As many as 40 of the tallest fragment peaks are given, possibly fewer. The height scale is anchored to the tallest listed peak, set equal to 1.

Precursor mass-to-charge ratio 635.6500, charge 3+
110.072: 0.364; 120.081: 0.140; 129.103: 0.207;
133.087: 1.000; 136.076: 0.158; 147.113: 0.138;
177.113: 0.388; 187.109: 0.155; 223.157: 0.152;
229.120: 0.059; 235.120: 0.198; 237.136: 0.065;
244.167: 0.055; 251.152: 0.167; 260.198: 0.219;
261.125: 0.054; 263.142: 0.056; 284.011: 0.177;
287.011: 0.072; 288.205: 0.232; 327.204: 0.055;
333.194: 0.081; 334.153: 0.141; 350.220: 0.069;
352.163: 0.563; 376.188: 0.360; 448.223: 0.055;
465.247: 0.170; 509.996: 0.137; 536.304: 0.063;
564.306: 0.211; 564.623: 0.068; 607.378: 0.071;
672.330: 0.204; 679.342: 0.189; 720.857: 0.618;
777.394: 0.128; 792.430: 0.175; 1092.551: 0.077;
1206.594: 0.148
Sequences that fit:
* DVHLPHNYHIDFEIR (prob. 90%)
Mass error: -2.5 ppm; Backbone bonds with an ion: 8 of 14; Source protein: FAST kinase domain-containing protein 2, mitochondrial (FASTKD2, Q9NYY8); Position in protein: 595-609; Precursor neutral mass: 1903.928 Da; Stretches of unproven order: D1-H3, Y8-H9, D11-E13, I14-R15
Peak annotations:
110.072 → immonium H
120.081 → immonium F
136.076 → immonium Y
187.109 → a2
223.157 → internal-HL-CO
229.120 → internal-ID
235.120 → internal-PH
237.136 → internal-VH
251.152 → internal-HL
288.205 → y2
334.153 → b3-H2O
350.220 → internal-VHL
352.163 → b3
376.188 → internal-IDF
465.247 → b4
672.330 → y10^2
679.342 → y5
720.857 → y11^2
777.394 → y12^2
792.430 → y6
1092.551 → y8
1206.594 → y9

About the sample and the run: The material is from Homo sapiens. Cleaved with trypsin. Note that fragmentation was by HCD.